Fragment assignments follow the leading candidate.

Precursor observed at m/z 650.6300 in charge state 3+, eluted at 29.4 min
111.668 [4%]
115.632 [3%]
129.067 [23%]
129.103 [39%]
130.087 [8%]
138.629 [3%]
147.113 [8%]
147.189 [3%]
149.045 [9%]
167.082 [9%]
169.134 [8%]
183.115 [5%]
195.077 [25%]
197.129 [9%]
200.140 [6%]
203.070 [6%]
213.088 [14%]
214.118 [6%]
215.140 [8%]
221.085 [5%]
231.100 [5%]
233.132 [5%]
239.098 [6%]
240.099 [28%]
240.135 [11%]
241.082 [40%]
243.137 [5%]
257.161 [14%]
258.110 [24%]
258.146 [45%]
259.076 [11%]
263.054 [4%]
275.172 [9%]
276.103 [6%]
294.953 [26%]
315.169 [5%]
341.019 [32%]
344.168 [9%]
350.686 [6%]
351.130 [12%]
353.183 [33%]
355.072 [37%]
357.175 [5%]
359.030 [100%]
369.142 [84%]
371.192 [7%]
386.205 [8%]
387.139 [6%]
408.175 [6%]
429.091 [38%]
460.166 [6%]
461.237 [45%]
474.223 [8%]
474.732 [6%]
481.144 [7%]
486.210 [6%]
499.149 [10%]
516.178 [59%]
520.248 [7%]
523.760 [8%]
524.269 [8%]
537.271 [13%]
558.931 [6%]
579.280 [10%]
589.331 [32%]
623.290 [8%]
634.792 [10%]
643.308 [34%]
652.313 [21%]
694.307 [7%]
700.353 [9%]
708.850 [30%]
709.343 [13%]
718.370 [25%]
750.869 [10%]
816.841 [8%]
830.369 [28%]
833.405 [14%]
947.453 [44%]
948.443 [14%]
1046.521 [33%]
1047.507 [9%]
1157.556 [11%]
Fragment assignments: 147.11 -> y1; 275.17 -> y2; 461.24 -> y4; 589.33 -> y5; 718.37 -> y6; 833.41 -> y7; 947.45 -> y8; 474.22 -> y8(2+); 1046.52 -> y9; 523.76 -> y9(2+); 652.31 -> y11(2+); 708.85 -> y12(2+); 129.10 -> y1-H2O; 130.09 -> y1-NH3; 257.16 -> y2-H2O; 258.15 -> y2-NH3; 386.21 -> y3-H2O; 700.35 -> y6-H2O; 350.69 -> y6-H2O(2+); 1157.56 -> y10-NH3; 579.28 -> y10-NH3(2+); 643.31 -> y11-H2O(2+); 241.08 -> b2-H2O; 369.14 -> b3-H2O; 516.18 -> b4-H2O; 231.10 -> a2; 214.12 -> int VN; 215.14 -> int IE-CO; 240.10 -> int EQ-H2O; 243.14 -> int IE; 258.11 -> int EQ; 276.10 -> int QM(+15.99); 315.17 -> int EKG; 353.18 -> int IEQ-H2O; 357.18 -> int EQV; 371.19 -> int IEQ
Hits:
1. EEQM(+15.99)IEQVNDEKGEQK [high, 95%]
Theoretical neutral mass: 1948.8684 Da
Matched intensity: 56%
Cleavages seen: 10 of 15

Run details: Species of origin: Homo sapiens. Method used for fragmentation: HCD.